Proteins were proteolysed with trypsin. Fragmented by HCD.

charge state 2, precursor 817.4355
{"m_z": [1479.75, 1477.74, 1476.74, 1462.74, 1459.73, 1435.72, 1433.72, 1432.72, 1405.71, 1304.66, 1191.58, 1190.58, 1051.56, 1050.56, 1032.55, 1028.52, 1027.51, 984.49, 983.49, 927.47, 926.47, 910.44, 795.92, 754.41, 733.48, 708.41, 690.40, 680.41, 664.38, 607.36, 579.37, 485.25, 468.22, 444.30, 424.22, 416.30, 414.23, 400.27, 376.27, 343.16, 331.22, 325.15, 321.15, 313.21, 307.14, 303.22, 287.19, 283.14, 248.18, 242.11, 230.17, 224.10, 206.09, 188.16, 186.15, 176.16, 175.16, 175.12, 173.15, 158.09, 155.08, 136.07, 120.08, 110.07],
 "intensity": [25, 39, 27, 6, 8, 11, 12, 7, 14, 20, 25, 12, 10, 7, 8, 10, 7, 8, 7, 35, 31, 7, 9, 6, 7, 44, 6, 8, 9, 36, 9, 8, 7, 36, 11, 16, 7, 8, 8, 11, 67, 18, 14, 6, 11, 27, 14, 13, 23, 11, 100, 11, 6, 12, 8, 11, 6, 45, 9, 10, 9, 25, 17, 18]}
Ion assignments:
* 120.08 = Imm-F
* 136.07 = Imm-Y
* 155.08 = internal PG
* 158.09 = y1-NH3
* 175.12 = y1
* 224.10 = internal PGS-H2O
* 230.17 = intact tag
* 242.11 = internal PGS
* 303.22 = a1
* 321.15 = y2-NH3
* 331.22 = b1
* 343.16 = internal TPGS
* 416.30 = a2
* 444.30 = b2
* 468.22 = y3-NH3
* 485.25 = y3
* 579.37 = a3
* 607.36 = b3
* 680.41 = a4
* 690.40 = b4-H2O
* 708.41 = b4
* 926.47 = y8
* 927.47 = y8 iso1
* 1027.51 = y9
* 1032.55 = b8-H2O
* 1050.56 = b8
* 1190.58 = y10
Possible sequences:
  (tmt)-TIYTPGSTVFYR | 99%
Calculated mass: 1632.8714 Da
Matched intensity: 57%
Cleavages seen: 7 of 11
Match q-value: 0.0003
Neutral mass: 1632.856 Da
Order not fixed by the main ion series: P5-T8, F10-Y11